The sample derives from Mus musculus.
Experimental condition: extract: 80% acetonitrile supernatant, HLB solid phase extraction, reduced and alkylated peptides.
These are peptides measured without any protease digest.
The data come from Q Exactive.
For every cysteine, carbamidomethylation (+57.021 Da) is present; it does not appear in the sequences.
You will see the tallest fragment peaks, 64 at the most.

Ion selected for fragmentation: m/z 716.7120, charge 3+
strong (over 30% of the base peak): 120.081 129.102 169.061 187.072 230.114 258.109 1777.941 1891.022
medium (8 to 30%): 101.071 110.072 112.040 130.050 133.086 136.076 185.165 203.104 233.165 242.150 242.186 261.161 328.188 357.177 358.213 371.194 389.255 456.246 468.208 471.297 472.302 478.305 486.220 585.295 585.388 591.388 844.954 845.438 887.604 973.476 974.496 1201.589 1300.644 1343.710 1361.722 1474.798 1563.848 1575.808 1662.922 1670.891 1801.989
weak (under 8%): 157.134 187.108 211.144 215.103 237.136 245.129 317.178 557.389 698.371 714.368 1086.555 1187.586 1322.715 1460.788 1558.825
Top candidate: (+42.01)-SGALDVLQMKEEDVLKFLA
Conf.: 0.99
Elemental formula: C96H158N22O31S
Theoretical neutral mass: 2147.1184 Da
Error: -2.0 ppm
Share of listed intensity explained: 56%
Bonds covered: 10 of 18
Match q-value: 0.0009
Assigned peaks: b3 (258.11), imm F (120.08), y15 (1777.94), b2-H2O (169.06), a3 (230.11), b2 (187.07), y16 (1891.02), y13 (1563.85), b4 (371.19), b5 (486.22), y4 (478.31), internal FL (261.16), internal LDV (328.19), internal FL-CO (233.17), imm Q (101.07), internal LQ (242.15), internal LK (242.19), b6 (585.30), y5 (591.39), internal LKF (389.26), y14 (1662.92), internal GALD (357.18), internal DVLQ (456.25), b5-H2O (468.21), b1 (130.05), internal DV (215.10), y11 (1322.72), internal DV-CO (187.11), b7 (698.37)